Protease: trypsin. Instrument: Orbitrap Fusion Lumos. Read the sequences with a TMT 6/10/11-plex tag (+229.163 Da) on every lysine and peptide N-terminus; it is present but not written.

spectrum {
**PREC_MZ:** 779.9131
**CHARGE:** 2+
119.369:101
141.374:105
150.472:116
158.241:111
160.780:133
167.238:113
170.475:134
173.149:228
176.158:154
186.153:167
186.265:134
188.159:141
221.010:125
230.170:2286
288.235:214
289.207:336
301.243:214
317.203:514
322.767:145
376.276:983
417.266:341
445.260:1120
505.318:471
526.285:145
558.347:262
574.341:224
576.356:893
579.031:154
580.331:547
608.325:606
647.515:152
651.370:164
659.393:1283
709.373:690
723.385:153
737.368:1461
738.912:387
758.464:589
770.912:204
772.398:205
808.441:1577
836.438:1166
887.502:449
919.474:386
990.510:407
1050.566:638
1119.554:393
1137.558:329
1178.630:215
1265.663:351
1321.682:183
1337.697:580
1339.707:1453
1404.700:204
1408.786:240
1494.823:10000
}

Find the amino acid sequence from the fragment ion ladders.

In neutral form, the 2+ precursor at m/z 779.9131 has a mass of 1557.812 Da.

The y series goes from the C-terminus, and its starting value is water plus a proton (19.018):
y1 376.276: +357.258 = K(+229.16)
y2 505.318: +129.042 = E
y3 576.356: +71.038 = A
y4 723.385: +147.029 = M(+15.99)
Taking the last y ion from MH+ leaves 835.43 = a gap of unknown composition

b series | from N-terminus | start H+ (1.007):
b1 317.203: +316.196 = S with the terminal +229.16
b2 445.260: +128.057 = Q
b3 608.325: +163.065 = Y
b4 737.368: +129.043 = E
b5 836.438: +99.070 = V

Result: SQYEVM[+15.9949]AEK, 1557.811 Da (calculated).

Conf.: 0.99
Fragment assignments: 230.170 = intact tag | 289.207 = a1 | 317.203 = b1 | 376.276 = y1 | 417.266 = a2 | 445.260 = b2 | 505.318 = y2 | 558.347 = y3-H2O | 576.356 = y3 | 580.331 = a3 | 608.325 = b3 | 659.393 = y4-CH4SO | 709.373 = a4 | 723.385 = y4 | 737.368 = b4 | 758.464 = y5-CH4SO | 770.912 = p-H2O 2+ | 808.441 = a5 | 836.438 = b5 | 887.502 = y6-CH4SO | 919.474 = b6-CH4SO | 990.510 = b7-CH4SO | 1050.566 = y7-CH4SO | 1119.554 = b8-CH4SO | 1178.630 = y8-CH4SO